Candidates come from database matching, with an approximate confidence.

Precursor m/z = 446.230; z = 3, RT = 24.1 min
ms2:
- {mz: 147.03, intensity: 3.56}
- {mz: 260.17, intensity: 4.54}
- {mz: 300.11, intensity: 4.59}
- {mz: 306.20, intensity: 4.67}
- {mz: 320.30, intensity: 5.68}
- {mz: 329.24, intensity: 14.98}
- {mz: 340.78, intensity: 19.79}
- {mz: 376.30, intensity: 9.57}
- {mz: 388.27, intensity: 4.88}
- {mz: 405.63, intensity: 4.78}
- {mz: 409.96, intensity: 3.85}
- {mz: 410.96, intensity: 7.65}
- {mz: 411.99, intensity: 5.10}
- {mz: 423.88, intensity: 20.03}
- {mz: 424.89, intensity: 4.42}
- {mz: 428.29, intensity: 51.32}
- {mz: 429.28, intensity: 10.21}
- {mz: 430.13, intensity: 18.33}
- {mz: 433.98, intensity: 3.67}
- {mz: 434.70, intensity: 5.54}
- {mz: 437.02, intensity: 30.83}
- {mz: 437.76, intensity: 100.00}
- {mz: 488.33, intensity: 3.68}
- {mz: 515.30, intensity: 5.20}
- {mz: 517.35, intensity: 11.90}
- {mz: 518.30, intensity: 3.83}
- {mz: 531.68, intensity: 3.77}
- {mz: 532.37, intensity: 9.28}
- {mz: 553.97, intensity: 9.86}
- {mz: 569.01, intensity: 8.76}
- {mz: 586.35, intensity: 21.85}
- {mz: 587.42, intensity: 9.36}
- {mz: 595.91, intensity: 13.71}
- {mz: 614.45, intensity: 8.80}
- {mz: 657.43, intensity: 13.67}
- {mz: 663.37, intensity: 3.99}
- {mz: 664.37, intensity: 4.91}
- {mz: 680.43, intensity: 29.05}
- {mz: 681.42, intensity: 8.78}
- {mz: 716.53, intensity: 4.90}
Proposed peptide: KAEADAAYEIQK
P(correct): 0.99
Runners-up: n/a
Modified residues: none | Theoretical neutral mass: 1335.6670 Da | Bond coverage: 6 of 11 | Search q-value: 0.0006 | Protein match: Flotillin (SAMN02745229_00320, A0A1M5QHN4) | Position in protein: 253-264 | Taxon: Butyrivibrio fibrisolvens | Stretches of unproven order: K1-D5, I10-Q11
Fragment annotation: 147.03 y1 | 320.30 b7-H2O²⁺ | 329.24 b3 or b7²⁺ | 340.78 y5²⁺ | 376.30 y6²⁺ | 388.27 y3 | 410.96 b8²⁺ | 515.30 b5 | 517.35 y4 | 518.30 y4 M+1 | 586.35 b6 | 587.42 b6 M+1 | 595.91 b11²⁺ or y11-H2O²⁺ | 657.43 b7 | 663.37 y5-NH3 | 680.43 y5 | 681.42 y5 M+1

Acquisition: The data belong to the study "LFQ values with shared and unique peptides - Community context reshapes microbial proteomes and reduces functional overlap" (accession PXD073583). Protease for the digest: trypsin. The method of fragmentation was CID. Low-resolution MS/MS; allow 0.5 m/z on fragment masses.